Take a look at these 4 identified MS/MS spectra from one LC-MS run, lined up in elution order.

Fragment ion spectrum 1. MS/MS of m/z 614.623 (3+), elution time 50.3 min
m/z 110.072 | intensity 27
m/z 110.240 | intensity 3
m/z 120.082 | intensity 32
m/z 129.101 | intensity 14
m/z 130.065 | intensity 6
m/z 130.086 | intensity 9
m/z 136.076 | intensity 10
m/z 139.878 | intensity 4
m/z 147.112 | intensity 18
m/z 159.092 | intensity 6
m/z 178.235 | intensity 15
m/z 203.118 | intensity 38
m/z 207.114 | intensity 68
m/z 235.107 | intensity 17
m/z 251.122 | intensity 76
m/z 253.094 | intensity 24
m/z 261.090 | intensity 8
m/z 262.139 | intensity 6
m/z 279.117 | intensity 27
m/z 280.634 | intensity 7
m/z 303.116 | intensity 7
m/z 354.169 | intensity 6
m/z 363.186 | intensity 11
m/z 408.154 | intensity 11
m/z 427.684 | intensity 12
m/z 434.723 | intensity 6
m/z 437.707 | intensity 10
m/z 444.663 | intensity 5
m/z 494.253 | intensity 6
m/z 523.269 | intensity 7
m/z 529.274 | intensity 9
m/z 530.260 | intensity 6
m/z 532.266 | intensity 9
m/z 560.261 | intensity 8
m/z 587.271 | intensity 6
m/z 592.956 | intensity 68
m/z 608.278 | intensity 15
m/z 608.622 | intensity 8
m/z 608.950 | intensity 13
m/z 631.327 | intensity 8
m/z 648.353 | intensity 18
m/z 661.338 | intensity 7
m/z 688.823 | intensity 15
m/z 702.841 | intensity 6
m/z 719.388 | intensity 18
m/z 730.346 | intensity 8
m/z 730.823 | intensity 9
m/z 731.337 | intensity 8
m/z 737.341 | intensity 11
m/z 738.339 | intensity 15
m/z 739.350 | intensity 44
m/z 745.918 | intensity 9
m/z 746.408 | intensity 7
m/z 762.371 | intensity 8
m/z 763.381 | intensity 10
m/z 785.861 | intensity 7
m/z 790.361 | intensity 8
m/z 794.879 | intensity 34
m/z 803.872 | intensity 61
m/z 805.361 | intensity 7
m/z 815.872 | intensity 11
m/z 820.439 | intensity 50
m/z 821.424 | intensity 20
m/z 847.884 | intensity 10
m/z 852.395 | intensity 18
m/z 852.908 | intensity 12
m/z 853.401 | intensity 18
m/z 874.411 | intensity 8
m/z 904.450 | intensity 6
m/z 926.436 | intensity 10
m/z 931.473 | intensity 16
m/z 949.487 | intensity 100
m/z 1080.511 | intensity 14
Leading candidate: HDLGHFM[Oxidation]LHC[Carbamidomethyl]LTTDK with an M+1 precursor [very high]
Assignments: [(110.072, "imm(H)"), (120.082, "imm(F)"), (129.101, "y1-H2O"), (130.086, "y1-NH3"), (147.112, "y1"), (253.094, "b2"), (262.139, "y2"), (280.634, "b5++"), (354.169, "b6++"), (363.186, "y3"), (427.684, "b7++"), (437.707, "y7++"), (494.253, "y8++"), (530.260, "y13+++"), (532.266, "a5"), (560.261, "b5"), (592.956, "p-CH4SO+++"), (608.278, "p-H2O+++"), (608.622, "p-NH3+++"), (730.823, "b12-H2O++"), (737.341, "y6"), (738.339, "y12++"), (790.361, "b13++"), (794.879, "y13++"), (847.884, "b14++"), (852.395, "y14++"), (874.411, "y7")]

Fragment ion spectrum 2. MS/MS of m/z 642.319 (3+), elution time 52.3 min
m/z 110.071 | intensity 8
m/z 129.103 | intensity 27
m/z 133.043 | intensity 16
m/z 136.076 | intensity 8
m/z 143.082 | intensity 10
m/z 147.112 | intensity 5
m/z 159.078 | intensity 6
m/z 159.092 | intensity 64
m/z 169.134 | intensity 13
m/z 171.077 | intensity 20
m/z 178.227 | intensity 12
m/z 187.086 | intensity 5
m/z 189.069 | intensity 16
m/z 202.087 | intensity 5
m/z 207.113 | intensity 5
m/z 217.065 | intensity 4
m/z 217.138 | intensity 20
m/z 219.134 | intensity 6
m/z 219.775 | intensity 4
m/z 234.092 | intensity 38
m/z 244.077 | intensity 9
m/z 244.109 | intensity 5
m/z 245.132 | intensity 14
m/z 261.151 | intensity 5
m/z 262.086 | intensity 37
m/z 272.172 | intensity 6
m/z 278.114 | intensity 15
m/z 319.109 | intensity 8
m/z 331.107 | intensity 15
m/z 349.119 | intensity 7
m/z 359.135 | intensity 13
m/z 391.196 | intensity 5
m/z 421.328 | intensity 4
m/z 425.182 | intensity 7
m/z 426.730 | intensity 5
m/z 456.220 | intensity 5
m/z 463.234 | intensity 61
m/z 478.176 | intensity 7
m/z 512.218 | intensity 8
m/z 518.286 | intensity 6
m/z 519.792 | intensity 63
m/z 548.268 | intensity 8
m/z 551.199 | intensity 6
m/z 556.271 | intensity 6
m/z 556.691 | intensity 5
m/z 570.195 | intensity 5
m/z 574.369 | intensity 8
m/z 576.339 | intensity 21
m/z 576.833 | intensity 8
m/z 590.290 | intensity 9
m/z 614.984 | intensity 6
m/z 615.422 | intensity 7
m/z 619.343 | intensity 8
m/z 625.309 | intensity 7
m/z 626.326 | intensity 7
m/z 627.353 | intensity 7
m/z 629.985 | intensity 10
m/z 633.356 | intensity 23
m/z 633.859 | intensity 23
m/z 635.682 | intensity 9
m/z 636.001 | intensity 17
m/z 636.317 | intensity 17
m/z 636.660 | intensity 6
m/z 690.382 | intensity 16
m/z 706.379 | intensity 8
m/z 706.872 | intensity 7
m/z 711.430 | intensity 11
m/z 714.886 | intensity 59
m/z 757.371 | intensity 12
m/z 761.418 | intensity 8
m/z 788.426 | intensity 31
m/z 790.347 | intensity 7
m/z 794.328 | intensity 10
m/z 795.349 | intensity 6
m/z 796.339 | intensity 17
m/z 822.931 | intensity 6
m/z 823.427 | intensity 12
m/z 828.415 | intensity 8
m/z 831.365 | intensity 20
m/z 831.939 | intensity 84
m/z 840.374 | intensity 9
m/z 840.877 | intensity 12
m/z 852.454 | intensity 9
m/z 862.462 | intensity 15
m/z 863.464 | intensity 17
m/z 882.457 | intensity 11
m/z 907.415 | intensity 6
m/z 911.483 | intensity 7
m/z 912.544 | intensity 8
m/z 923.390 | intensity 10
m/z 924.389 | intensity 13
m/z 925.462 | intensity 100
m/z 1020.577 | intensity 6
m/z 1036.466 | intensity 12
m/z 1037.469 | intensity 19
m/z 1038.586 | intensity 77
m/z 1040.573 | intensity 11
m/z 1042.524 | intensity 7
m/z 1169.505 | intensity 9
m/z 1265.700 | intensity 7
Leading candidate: C[Carbamidomethyl]TSFYNLPTEHASLRK with an M+1 precursor [very high]
Assignments: [(110.071, "imm(H)"), (129.103, "y1-H2O"), (133.043, "a1"), (136.076, "imm(Y)"), (147.112, "y1"), (234.092, "a2"), (244.077, "b2-H2O"), (262.086, "b2"), (331.107, "b3-H2O"), (349.119, "b3"), (391.196, "int(YNL)"), (425.182, "int(FYN)"), (478.176, "b4-H2O"), (512.218, "int(SFYN)"), (519.792, "y9++"), (574.369, "y5"), (576.339, "y10++"), (633.356, "y11++"), (633.859, "y11++ isotope"), (636.317, "p-NH3+++"), (706.379, "y12-NH3++"), (711.430, "y6"), (714.886, "y12++"), (788.426, "y13++"), (822.931, "y14-H2O++"), (823.427, "y14-H2O++ isotope"), (831.939, "y14++"), (882.457, "y15++"), (1020.577, "y9-H2O"), (1038.586, "y9"), (1265.700, "y11")]

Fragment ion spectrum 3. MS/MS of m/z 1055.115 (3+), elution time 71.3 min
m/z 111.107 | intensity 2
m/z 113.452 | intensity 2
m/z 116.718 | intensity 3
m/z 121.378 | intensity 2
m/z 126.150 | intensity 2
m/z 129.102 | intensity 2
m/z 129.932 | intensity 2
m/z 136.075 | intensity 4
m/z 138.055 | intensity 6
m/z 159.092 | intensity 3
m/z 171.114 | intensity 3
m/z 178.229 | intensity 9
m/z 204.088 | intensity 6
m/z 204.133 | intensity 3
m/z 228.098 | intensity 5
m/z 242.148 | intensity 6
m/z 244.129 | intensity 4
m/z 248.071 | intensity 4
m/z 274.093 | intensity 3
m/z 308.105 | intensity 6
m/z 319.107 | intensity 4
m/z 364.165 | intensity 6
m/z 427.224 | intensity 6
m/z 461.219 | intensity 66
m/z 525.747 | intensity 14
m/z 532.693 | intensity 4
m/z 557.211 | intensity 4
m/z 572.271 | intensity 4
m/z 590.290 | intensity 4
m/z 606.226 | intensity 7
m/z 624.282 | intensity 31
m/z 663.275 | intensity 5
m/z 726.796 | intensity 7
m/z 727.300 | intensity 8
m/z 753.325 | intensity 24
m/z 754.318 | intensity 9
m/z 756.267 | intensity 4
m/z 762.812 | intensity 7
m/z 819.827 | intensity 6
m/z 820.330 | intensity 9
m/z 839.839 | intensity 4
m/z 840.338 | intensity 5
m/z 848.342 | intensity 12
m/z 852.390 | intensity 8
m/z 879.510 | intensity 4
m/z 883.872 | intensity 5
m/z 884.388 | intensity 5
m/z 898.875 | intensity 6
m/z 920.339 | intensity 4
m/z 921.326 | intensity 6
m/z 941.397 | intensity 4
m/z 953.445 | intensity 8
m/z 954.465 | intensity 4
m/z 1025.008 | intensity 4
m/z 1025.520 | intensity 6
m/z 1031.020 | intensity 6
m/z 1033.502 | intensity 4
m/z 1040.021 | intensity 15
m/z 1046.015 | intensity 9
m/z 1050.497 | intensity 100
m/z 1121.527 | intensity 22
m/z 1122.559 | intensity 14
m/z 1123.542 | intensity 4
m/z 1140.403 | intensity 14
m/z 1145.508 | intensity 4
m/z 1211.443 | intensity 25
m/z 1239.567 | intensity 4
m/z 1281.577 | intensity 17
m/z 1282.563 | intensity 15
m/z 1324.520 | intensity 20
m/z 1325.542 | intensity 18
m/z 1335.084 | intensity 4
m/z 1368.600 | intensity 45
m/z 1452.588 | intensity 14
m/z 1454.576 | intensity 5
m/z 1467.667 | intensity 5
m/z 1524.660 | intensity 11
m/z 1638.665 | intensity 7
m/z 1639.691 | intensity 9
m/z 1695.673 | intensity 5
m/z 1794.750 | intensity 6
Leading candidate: FC[Carbamidomethyl]WC[Carbamidomethyl]HEGYALQADGVSC[Carbamidomethyl]APTVEYPC[Carbamidomethyl]GK with an M+1 precursor [very high]
Assignments: [(129.102, "y1-H2O"), (136.075, "imm(Y)"), (159.092, "imm(W)"), (204.133, "y2"), (242.148, "int(LQ)"), (244.129, "int(GVS)"), (248.071, "int(SC[Carbamidomethyl])"), (308.105, "b2"), (319.107, "int(SC[Carbamidomethyl]A)"), (364.165, "y3"), (461.219, "y4"), (525.747, "y9++"), (606.226, "b9++"), (624.282, "y5"), (726.796, "b11++"), (727.300, "b11++ isotope"), (753.325, "y6"), (754.318, "y14-NH3++"), (819.827, "b13++"), (820.330, "b13++ isotope"), (839.839, "b14-NH3++"), (840.338, "b14-NH3++ isotope"), (848.342, "b14++"), (852.390, "y7"), (941.397, "b16++"), (953.445, "y8"), (1050.497, "y9"), (1121.527, "y10"), (1140.403, "b8"), (1211.443, "b9"), (1281.577, "y11"), (1324.520, "b10"), (1335.084, "y24++"), (1368.600, "y12"), (1452.588, "b11"), (1467.667, "y13"), (1524.660, "y14"), (1638.665, "b13"), (1639.691, "y15"), (1695.673, "b14"), (1794.750, "b15")]

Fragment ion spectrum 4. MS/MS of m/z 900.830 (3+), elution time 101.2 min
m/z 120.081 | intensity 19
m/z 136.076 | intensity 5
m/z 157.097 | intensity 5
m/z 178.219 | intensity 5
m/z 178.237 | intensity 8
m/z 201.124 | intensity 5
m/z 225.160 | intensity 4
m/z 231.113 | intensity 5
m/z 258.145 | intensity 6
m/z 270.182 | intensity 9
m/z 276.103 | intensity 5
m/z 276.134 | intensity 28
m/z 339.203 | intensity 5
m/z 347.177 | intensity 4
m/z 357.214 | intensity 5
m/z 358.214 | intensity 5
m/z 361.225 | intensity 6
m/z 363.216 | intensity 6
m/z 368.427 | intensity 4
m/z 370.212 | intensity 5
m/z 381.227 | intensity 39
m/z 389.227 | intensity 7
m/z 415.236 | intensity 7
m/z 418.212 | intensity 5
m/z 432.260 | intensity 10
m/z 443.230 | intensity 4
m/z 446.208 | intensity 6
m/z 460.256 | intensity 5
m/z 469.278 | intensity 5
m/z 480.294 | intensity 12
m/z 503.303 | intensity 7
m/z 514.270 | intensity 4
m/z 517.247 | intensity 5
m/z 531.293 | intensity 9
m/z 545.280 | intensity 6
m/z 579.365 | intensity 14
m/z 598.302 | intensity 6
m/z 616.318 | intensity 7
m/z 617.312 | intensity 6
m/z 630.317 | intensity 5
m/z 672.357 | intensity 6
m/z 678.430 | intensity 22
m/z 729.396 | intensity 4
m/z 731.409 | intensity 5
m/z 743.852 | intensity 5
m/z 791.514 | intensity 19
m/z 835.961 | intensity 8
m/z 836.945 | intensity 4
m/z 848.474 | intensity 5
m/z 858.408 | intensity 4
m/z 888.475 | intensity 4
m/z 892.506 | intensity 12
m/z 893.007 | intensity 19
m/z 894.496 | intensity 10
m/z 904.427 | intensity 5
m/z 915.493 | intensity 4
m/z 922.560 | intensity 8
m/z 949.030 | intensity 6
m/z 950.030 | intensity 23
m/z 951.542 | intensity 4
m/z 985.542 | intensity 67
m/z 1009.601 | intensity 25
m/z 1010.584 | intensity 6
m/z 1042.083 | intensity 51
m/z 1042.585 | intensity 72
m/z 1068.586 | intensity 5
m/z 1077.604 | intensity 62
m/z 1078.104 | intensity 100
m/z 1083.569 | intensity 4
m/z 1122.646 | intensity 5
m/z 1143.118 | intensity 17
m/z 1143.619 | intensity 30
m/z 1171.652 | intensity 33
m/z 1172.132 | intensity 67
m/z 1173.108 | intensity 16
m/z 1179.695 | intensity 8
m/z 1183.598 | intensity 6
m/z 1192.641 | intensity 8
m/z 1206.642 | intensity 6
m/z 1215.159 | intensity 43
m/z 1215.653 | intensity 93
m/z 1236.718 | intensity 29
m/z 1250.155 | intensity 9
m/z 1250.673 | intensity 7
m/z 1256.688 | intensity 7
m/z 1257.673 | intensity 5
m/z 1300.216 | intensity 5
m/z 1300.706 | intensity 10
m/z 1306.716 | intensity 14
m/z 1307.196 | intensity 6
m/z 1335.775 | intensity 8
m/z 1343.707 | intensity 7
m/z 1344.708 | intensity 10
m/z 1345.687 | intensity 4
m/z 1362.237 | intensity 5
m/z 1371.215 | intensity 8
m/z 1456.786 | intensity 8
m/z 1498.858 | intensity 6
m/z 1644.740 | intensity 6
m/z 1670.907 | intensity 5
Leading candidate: VGLSGMAIADITLLSGFHALRADLEK with an M+2 precursor [very high]
Assignments: [(120.081, "imm(F)"), (157.097, "b2"), (258.145, "y2-H2O"), (270.182, "b3"), (276.103, "int(SGM)"), (339.203, "b4-H2O"), (357.214, "b4"), (545.280, "b6"), (598.302, "b7-H2O"), (616.318, "b7"), (672.357, "y12++"), (729.396, "b8"), (731.409, "y6"), (835.961, "y15++"), (892.506, "y16++"), (893.007, "y16++ isotope"), (894.496, "p-NH3+++"), (950.030, "y17++"), (985.542, "y18++"), (1042.083, "y19++"), (1042.585, "y19++ isotope"), (1068.586, "y20-H2O++"), (1077.604, "y20++"), (1078.104, "y20++ isotope"), (1143.118, "y21++"), (1143.619, "y21++ isotope"), (1171.652, "y22++"), (1206.642, "y23-NH3++"), (1215.159, "y23++"), (1215.653, "y23++ isotope"), (1256.688, "y11"), (1300.216, "y25++"), (1343.707, "y12"), (1344.708, "y12 isotope"), (1456.786, "y13"), (1670.907, "y15")]

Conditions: Protease used: trypsin. Fragmentation by HCD; spectra measured on Orbitrap Fusion Lumos.